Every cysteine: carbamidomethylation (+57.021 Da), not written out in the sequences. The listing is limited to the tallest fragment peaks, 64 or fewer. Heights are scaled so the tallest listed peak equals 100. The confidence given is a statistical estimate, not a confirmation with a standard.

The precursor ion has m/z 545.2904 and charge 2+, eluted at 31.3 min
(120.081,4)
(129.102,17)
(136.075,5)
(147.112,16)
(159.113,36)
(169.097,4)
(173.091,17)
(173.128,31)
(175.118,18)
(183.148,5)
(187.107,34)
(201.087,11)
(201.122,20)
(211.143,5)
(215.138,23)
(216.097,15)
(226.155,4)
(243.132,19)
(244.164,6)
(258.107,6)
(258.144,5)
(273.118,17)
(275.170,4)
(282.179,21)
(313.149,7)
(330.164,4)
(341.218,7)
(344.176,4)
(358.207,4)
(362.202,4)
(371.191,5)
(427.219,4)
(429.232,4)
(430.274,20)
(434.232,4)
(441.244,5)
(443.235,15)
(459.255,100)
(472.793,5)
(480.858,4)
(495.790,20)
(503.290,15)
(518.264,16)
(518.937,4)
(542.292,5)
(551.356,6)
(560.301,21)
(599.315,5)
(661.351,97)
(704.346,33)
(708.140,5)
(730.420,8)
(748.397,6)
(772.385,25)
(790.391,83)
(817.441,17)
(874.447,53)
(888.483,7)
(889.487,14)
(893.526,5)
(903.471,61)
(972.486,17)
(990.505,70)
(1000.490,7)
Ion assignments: y1 +K 147.112; y2 +Q 275.170; y3 +S 362.202; y4 +P 459.255; y5 +T 560.301; y6 +T 661.351; y7 +E 790.391; y8 +L 903.471; y9 +S 990.505; b2 +VS 187.107; b4 +LE 429.232; y1-H2O 129.102; y2-NH3 258.144; y4-H2O 441.244; y5-H2O 542.292; y7-H2O 772.385; y8-H2O²⁺ 443.235; y9-H2O 972.486; b2-H2O 169.097; b3-H2O 282.179; a2 159.113; int. SL-CO 173.128; int. SL 201.122; int. LE-CO 215.138; int. SQ 216.097; int. LE 243.132; int. PSQ 313.149; int. SLE 330.164
Putative peptide: VSLETTPSQK
Match probability: 0.99
Theoretical neutral mass: 1088.5714 Da
Intensity explained: 67%
Cleavages seen: 9 of 9
Stretches of unproven order: none

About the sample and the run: This one is from Homo sapiens. MS/MS fragmentation: HCD.